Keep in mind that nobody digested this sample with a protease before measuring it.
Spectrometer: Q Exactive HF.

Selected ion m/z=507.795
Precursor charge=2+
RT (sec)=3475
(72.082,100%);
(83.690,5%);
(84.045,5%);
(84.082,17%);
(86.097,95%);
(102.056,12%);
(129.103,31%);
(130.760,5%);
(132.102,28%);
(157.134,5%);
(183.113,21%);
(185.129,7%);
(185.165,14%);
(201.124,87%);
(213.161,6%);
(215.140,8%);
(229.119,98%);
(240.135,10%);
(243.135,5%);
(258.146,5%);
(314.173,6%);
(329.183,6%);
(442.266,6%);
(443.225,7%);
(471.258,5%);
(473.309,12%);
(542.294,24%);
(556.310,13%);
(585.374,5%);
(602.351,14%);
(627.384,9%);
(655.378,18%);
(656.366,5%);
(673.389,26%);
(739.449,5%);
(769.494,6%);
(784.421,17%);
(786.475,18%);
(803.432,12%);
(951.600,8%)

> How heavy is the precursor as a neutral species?
In daltons, 1013.575, from (m/z − 1.00728) × 2.

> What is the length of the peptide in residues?
9 residues long.

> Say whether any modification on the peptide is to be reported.
No, nothing to report.

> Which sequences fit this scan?
VEIAEKNVL - confident, 99%

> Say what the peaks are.
132.102 y_1; 473.309 y_4; 602.351 y_5; 673.389 y_6; 786.475 y_7; 229.119 b_2; 784.421 b_7; 213.161 y_2-H2O; 655.378 y_6-H2O; 656.366 y_6-NH3; 201.124 a_2; 157.134 int(IA-CO); 185.129 int(IA); 215.140 int(EI-CO); 240.135 int(EK-H2O); 243.135 int(EI); 258.146 int(EK); 314.173 int(EIA); 329.183 int(AEK); 442.266 int(IAEK); 443.225 int(AEKN); 471.258 int(EKNV); 72.082 imm(V); 84.045 imm(E-H2O); 84.082 imm(K-NH3); 86.097 imm(L/I); 102.056 imm(E)

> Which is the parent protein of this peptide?
A-kinase anchor protein 9 (AKAP9, Q99996), residues 2629 to 2637.

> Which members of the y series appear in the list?
y1, y4, y5, y6 and y7.